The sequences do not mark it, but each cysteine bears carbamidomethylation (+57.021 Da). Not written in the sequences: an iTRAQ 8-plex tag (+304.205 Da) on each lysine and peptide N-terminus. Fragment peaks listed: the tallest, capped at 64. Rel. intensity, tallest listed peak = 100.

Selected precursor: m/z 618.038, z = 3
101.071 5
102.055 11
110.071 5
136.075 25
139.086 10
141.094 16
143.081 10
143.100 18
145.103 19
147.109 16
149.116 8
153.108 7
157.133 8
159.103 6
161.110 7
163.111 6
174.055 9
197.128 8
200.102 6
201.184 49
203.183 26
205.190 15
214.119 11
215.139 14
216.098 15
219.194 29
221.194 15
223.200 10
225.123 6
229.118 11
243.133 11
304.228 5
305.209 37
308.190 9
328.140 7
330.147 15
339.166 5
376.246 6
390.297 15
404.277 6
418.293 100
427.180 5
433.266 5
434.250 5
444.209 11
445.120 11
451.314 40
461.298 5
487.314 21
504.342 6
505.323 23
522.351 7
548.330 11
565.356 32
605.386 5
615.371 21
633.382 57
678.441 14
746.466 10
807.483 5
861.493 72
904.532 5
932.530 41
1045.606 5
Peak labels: Imm-Q 101.07, Imm-E 102.06, int. LE-CO 215.14, int. SQ 216.10, int. LE-H2O 225.12, int. LD 229.12, int. LE 243.13, intact tag 305.21, a1 390.30, b1 418.29, int. SQLD 444.21, y1 451.31, b2-H2O 487.31, b2 505.32, y2-NH3 548.33, y2 565.36, a3 605.39, b3-H2O 615.37, b3 633.38, y3 678.44, b4 746.47, y4 807.48, b5 861.49, a6 904.53, b6 932.53, b7 1045.61
Peptide matches:
1. ISQLDALELNK	confident
Modifications: only the fixed ones | Intensity explained: 58% | Cleavages seen: 10 of 10 | From protein: Peroxisome biogenesis factor 2 (Pex2, P24392)

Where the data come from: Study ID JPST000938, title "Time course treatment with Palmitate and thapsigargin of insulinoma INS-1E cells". Sample organism: Rattus rattus. Sample details: material: INS-1E insulinoma cells; strain: INS-1E. Proteolysis was carried out with trypsin. Acquired on LTQ Orbitrap Velos with HCD.